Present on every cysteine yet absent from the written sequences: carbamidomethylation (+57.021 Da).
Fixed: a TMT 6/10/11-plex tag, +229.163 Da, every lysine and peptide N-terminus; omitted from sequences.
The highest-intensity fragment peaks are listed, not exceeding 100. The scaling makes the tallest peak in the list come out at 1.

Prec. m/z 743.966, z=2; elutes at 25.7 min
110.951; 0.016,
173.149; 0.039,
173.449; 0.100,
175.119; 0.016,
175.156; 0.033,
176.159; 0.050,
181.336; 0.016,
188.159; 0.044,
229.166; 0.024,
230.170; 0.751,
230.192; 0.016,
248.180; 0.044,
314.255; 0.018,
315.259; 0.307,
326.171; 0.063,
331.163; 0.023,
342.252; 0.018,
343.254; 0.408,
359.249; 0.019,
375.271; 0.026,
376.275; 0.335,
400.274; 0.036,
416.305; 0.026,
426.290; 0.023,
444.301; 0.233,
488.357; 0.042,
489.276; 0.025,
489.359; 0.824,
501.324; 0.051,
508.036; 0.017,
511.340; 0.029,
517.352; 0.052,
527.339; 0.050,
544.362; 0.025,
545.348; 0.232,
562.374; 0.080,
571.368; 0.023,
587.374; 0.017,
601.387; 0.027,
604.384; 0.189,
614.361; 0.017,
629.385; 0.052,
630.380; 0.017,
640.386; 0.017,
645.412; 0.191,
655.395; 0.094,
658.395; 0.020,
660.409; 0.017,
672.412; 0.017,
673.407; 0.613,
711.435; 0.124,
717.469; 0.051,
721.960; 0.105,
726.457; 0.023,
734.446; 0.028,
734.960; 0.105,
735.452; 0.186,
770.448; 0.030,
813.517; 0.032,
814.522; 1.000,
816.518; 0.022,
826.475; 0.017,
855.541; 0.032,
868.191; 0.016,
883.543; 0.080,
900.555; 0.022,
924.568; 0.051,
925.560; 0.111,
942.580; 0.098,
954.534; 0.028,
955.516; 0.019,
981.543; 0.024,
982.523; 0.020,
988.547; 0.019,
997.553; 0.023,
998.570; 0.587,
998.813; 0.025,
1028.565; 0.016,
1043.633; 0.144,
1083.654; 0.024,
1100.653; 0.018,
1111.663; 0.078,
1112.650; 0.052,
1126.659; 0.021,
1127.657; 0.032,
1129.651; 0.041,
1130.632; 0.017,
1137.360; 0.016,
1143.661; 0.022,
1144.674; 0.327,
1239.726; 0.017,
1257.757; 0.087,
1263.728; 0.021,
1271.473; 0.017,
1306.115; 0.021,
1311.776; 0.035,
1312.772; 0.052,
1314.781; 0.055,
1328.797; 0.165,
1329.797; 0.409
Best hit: ITTQPLDIK
Conf.: almost certain
PTMs: only the fixed ones
Calculated monoisotopic mass: 1485.9172 Da
Intensity explained: 74%
Neutral mass: 1485.917 Da
Peak identities: 376.275 = y1; 489.359 = y2; 604.384 = y3; 717.469 = y4; 814.522 = y5; 942.580 = y6; 1043.633 = y7; 1144.674 = y8; 343.254 = b1; 444.301 = b2; 545.348 = b3; 673.407 = b4; 883.543 = b6; 998.570 = b7; 1111.663 = b8; 359.249 = y1-NH3; 924.568 = y6-H2O; 925.560 = y6-NH3; 1126.659 = y8-H2O; 1127.657 = y8-NH3; 426.290 = b2-H2O; 527.339 = b3-H2O; 655.395 = b4-H2O; 981.543 = b7-NH3; 315.259 = a1; 416.305 = a2; 517.352 = a3; 645.412 = a4; 1083.654 = a8; 734.960 = parent-H2O 2+; 735.452 = parent-NH3 2+; 326.171 = int(PLD); 331.163 = int(TTQ); 230.170 = tag ion

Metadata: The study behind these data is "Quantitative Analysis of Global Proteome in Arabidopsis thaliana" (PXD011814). The material is from Arabidopsis thaliana. Recorded for this sample: material: seedling. The proteins were cleaved with trypsin. MS2 spectra: HCD, acquired on Q Exactive.